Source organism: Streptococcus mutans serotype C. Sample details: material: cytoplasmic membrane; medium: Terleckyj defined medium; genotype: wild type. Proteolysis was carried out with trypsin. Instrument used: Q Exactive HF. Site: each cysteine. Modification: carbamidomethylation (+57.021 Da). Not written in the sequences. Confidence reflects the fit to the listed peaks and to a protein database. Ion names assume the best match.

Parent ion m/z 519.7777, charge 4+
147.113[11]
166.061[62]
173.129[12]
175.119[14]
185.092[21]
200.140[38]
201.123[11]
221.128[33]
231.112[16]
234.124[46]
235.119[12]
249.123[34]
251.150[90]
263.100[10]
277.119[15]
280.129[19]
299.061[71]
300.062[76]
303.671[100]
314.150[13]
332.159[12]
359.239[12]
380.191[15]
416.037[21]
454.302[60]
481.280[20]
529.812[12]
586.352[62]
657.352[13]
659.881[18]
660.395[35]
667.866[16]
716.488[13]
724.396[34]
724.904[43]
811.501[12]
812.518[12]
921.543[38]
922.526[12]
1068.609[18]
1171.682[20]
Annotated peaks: 280.13 y2 +FN | 251.15 b2 +IH | 380.19 b3 +E | 481.28 b8^2 | 529.81 b9^2 +P | 1171.68 b10 +L | 586.35 b10^2 | 659.88 b11^2 +F | 724.40 b12^2 +E | 263.10 y2-NH3
Plausible peptides:
1. IHEKRPLSPLFEFTTFN | secure
Cleavages seen: 8 of 16 | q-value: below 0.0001 | Organism: Streptococcus mutans | Precursor neutral mass: 2075.082 Da | Residues whose order the peaks leave open: I1-H2, K4-S8, F13-T15, F16-N17